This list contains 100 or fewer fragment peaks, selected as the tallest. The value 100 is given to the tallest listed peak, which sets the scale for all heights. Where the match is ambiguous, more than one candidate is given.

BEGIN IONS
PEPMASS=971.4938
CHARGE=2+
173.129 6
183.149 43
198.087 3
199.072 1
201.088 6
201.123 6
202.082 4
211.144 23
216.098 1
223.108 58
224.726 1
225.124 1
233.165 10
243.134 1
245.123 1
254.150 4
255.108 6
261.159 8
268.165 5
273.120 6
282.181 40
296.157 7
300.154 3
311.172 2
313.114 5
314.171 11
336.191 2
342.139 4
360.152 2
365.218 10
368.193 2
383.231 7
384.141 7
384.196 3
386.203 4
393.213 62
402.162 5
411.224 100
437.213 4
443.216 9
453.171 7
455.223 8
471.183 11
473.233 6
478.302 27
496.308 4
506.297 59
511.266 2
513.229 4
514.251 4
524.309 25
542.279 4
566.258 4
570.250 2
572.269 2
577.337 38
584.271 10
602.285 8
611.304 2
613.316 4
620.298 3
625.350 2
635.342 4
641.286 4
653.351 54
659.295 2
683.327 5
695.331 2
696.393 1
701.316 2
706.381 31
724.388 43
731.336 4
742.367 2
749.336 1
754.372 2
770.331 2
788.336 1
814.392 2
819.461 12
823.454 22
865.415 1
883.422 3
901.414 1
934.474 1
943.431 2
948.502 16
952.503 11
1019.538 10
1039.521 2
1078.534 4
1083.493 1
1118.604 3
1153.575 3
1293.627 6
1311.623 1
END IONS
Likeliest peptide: (pyro)-QAIPLAELEAVESGGASLFG [secure]
Mods: cyclisation to pyroglutamate on the N-terminus | Chemical formula: C87H136N20O30 | Monoisotopic mass: 1940.9731 Da | Intensity explained: 61% | Organism: Verticillium dahliae
Annotation: 198.087 is internal-GAS-H2O, 202.082 is internal-SGG, 216.098 is internal-GAS, 223.108 is y2, 268.165 is a3, 273.120 is internal-SGGA, 282.181 is internal-AIP, 296.157 is b3, 300.154 is internal-EAV, 314.171 is internal-LAE, 336.191 is y3, 365.218 is a4, 393.213 is b4, 411.224 is internal-PLAE, 443.216 is internal-AELE, 478.302 is a5, 506.297 is b5, 524.309 is internal-PLAEL, 577.337 is b6, 653.351 is internal-PLAELE, 695.331 is y8, 706.381 is b7, 819.461 is b8, 948.502 is b9, 1019.538 is b10, 1118.604 is b11

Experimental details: The analysed material came from Verticillium dahliae JR2. Sample details: strain: JR2; material: mycelium; medium: potato dextrose medium; time: 5 days growth; extract: GFP-Trap pull-down eluate. Digestion of the proteins employed trypsin. Mass spectrometer used: Q Exactive HF. The peak lists were processed by MaxQuant, which moves fragments of known charge to their 1+ m/z.